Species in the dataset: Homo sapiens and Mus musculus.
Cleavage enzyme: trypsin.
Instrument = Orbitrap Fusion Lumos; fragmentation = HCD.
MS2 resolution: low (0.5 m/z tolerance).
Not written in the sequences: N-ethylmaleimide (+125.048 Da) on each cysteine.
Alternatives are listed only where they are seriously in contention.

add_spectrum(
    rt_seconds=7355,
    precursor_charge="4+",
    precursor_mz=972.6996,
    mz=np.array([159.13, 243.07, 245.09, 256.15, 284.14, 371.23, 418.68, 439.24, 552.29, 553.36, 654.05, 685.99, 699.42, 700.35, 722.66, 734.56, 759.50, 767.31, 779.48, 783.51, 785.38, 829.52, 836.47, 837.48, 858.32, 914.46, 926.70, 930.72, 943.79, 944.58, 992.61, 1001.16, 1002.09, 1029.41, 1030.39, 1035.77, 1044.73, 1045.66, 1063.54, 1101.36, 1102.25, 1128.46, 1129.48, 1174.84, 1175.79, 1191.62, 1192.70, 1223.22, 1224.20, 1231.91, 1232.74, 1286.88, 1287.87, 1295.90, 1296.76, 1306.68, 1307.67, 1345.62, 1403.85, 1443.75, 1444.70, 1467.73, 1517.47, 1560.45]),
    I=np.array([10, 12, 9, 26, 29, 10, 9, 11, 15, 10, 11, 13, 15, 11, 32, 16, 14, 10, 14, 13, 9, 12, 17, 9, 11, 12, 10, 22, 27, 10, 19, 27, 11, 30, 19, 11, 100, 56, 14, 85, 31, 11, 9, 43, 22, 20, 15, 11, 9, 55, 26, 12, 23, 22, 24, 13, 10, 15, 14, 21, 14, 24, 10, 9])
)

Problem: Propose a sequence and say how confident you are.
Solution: GLPWSCSVEDVQNFLSDCTIHDGAAGVHFIYTR
Confidence: firm, 99%
Other contenders: none in contention

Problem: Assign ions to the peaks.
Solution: y3 (439.24), y4 (552.29), y5 (699.42), y6 (836.47), y8 (992.61), y9 (1063.54), y11 (1191.62), y12 (1306.68), y12^2 (654.05), y13 (1443.75), y13^2 (722.66), y15^2 (829.52), y16^2 (943.79), y17^2 (1001.16), y18^2 (1044.73), y19^2 (1101.36), y19^3 (734.56), y20^2 (1174.84), y20^3 (783.51), y21^2 (1231.91), y22^2 (1295.90), y23^2 (1345.62), y27^2 (1560.45), y22-18^2 (1286.88), imm W (159.13), y6 13C (837.48), y11 13C (1192.70), y12 13C (1307.67), y13 13C (1444.70)

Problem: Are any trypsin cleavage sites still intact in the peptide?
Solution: It has none.

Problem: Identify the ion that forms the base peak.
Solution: mz=1044.73; ion=y18^2; description=the last 18 residues (SDCTIHDGAAGVHFIYTR), charge 2+